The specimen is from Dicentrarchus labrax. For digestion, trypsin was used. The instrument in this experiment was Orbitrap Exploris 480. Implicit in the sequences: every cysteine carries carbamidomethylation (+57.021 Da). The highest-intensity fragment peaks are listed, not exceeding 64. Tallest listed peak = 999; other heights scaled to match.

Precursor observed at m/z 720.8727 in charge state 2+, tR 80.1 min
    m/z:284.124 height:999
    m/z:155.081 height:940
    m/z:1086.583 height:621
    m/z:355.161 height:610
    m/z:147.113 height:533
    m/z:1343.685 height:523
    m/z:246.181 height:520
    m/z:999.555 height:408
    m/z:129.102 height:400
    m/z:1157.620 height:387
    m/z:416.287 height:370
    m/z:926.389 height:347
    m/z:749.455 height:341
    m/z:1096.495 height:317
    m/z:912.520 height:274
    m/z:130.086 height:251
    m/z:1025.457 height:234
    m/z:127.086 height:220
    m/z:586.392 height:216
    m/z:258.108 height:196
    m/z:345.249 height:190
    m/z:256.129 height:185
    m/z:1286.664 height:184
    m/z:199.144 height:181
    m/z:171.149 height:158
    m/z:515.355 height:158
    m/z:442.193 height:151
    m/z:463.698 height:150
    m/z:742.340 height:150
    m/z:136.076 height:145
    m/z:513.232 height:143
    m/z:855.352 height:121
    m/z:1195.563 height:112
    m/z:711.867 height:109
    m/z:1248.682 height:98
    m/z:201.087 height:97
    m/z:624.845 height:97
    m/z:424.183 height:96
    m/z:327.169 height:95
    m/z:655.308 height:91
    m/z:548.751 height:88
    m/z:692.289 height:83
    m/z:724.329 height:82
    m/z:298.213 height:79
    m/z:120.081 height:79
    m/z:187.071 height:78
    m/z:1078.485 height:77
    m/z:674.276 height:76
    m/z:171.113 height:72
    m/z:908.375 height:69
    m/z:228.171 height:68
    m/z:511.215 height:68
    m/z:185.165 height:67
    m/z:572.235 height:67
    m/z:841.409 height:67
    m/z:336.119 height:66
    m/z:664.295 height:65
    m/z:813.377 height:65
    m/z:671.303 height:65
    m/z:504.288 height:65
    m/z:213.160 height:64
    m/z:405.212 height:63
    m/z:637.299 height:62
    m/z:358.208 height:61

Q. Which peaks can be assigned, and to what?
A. 147.113 -> y1 +K, 246.181 -> y2 +V, 345.249 -> y3 +V, 416.287 -> y4 +A, 515.355 -> y5 +V, 586.392 -> y6 +A, 749.455 -> y7 +Y, 912.520 -> y8 +Y, 999.555 -> y9 +S, 1086.583 -> y10 +S, 1157.620 -> y11 +A, 1286.664 -> y12 +E, 1343.685 -> y13 +G, 155.081 -> b2 +PG, 284.124 -> b3 +E, 355.161 -> b4 +A, 442.193 -> b5 +S, 692.289 -> b7 +SY, 855.352 -> b8 +Y, 926.389 -> b9 +A, 1025.457 -> b10 +V, 1096.495 -> b11 +A, 1195.563 -> b12 +V, 129.102 -> y1-H2O, 130.086 -> y1-NH3, 228.171 -> y2-H2O, 424.183 -> b5-H2O, 511.215 -> b6-H2O, 674.276 -> b7-H2O, 908.375 -> b9-H2O, 1078.485 -> b11-H2O, 127.086 -> a2, 256.129 -> a3, 327.169 -> a4, 664.295 -> a7, 711.867 -> precursor-H2O^2+, 171.113 -> internal AV, 171.149 -> internal VV-CO, 187.071 -> internal GE, 199.144 -> internal VV, 201.087 -> internal EA, 258.108 -> internal GEA, 405.212 -> internal YAVA, 136.076 -> immonium Y

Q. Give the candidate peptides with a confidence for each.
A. PGEASSYYAVAVVK (confidence 99%)